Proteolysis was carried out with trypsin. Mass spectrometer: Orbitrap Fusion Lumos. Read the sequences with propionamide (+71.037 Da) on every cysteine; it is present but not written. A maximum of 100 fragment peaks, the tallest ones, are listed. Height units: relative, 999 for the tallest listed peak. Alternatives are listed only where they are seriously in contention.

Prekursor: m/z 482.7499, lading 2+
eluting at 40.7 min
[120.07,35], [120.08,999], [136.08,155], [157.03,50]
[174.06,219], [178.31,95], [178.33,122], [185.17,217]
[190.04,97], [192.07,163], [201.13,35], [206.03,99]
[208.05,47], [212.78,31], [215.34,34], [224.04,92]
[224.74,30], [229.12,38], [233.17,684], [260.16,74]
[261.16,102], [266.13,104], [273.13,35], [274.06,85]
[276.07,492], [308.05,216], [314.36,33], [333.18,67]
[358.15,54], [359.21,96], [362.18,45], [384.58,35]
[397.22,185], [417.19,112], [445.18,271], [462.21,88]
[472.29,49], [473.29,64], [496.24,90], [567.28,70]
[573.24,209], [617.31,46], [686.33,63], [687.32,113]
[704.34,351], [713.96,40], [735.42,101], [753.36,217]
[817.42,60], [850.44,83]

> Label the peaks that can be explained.
ion	m/z
F immonium	120.08
Y immonium	136.08
internal LS	201.13
a2	233.17
y2	260.16
b2	261.16
internal HQ	266.13
internal GYH	358.15
y3	397.22
internal SGYH	445.18
y5	617.31
y6-H2O	686.33
b6-H2O	687.32
y6	704.34
y7	817.42

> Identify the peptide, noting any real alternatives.
FLSGYHQL, very high
Apparently also in the isolation window: VIWAYGEK, charge 2, m/z 483.26; its peaks: y3 333.18, y4 496.24, y5 567.28, y6 753.36